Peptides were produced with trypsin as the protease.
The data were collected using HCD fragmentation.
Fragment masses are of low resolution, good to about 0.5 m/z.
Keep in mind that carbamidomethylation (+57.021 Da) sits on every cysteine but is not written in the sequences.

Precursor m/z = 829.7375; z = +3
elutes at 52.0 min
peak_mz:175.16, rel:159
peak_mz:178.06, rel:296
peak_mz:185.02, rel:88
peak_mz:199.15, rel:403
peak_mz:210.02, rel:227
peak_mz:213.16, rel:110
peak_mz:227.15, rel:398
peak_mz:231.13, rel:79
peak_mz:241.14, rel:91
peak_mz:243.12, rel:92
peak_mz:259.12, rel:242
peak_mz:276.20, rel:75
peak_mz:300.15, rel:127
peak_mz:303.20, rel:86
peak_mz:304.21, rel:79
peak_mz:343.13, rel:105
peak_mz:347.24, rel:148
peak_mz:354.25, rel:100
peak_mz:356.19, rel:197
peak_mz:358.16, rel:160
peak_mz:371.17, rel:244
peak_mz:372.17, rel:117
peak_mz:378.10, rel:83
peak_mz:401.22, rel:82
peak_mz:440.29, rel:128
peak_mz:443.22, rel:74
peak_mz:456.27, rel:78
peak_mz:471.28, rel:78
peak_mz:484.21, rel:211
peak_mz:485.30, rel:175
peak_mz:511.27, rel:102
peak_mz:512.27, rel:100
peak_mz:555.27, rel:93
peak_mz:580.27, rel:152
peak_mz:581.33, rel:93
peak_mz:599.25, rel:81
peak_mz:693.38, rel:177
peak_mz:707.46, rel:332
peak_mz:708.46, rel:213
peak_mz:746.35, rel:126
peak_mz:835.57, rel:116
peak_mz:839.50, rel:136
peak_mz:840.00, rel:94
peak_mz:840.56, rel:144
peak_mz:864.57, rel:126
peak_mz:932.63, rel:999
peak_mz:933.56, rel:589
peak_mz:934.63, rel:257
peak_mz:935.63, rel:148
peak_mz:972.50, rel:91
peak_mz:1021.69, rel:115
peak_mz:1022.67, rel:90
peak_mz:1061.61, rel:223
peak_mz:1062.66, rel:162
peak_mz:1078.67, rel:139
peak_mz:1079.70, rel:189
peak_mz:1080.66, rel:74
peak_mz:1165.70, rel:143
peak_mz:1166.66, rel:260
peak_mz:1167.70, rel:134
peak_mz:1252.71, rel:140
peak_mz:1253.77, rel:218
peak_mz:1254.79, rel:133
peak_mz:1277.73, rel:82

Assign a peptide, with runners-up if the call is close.
LLEEVPEPSDTSEEPGAPVAHGAR (99%)

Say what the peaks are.
y(1) at 175.16; a(2) at 199.15; b(2) at 227.15; y(3) at 303.20; y(7)(2+) at 354.25; b(3) at 356.19; y(4) at 440.29; y(5) at 511.27; y(7) at 707.46; y(9) at 835.57; y(17)(2+) at 839.50; y(10) at 932.63; y(10) 13C at 933.56; y(11) at 1061.61; y(11) 13C at 1062.66; y(13) at 1277.73

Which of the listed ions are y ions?
y1, y3, y4, y5, y7, y9, y10, y11, y13 and y17.